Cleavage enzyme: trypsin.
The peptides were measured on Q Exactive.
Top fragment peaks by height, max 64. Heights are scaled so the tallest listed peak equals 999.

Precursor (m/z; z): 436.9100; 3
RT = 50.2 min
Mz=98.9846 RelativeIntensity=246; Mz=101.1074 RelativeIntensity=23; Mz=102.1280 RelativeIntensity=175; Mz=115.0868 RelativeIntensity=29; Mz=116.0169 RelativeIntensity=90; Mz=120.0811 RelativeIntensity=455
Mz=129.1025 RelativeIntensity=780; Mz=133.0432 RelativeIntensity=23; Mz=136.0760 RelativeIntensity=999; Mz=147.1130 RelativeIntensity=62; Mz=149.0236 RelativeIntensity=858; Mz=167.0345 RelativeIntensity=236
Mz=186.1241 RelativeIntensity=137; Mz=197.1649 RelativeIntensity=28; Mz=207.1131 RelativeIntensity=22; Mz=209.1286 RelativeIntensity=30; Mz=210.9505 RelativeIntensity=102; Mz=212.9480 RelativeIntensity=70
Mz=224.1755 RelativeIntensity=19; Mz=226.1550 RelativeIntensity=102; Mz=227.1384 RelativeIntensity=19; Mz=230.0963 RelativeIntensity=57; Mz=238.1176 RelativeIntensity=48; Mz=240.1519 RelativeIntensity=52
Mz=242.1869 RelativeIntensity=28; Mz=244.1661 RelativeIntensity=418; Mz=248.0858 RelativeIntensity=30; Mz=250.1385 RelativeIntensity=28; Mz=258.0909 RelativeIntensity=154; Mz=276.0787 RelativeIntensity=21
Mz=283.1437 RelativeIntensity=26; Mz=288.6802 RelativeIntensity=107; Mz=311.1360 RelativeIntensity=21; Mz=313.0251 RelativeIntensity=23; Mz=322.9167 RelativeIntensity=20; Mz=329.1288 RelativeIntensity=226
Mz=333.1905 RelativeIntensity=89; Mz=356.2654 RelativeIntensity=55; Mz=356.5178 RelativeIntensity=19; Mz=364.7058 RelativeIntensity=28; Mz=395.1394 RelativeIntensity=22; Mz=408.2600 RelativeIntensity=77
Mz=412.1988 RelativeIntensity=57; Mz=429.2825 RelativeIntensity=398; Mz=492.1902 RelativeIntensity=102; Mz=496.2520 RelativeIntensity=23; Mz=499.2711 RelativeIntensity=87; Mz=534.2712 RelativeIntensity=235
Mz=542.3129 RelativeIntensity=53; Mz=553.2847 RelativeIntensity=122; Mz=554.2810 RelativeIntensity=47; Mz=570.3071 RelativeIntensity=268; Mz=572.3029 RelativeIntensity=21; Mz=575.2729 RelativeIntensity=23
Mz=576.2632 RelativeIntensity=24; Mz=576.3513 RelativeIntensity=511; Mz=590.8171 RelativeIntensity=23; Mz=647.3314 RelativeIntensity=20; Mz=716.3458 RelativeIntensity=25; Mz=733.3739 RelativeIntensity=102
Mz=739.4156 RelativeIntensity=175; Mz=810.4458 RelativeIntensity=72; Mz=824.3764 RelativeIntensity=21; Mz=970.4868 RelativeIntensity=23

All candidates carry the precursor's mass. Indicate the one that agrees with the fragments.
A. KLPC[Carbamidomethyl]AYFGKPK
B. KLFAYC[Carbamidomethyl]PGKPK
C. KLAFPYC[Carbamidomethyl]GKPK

KLPC[Carbamidomethyl]AYFGKPK, labeled A. Matched ions (b and y): 15 for A, 6 for B and 6 for C.

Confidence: high
Matched peaks: y1 147.1130; y2 244.1661; y4 429.2825; y5 576.3513; y5^2 288.6802; y6 739.4156; y7 810.4458; y8 970.4868; y9^2 534.2712; y9^3 356.5178; y10^2 590.8171; b2 242.1869; b4 499.2711; b4^2 250.1385; b5 570.3071; b6 733.3739; y1-18 129.1025; y2-18 226.1550; y2-17 227.1384; b2-18 224.1755; b5-17 553.2847; b6-17 716.3458; a1 101.1074; a5 542.3129; internal-GK 186.1241; internal-PC[Carbamidomethyl]-28 230.0963; internal-PC[Carbamidomethyl] 258.0909; internal-PC[Carbamidomethyl]A 329.1288; internal-FGK 333.1905; internal-C[Carbamidomethyl]AY 395.1394; internal-PC[Carbamidomethyl]AY 492.1902; imm. F 120.0811; imm. C(cam) 133.0432; imm. Y 136.0760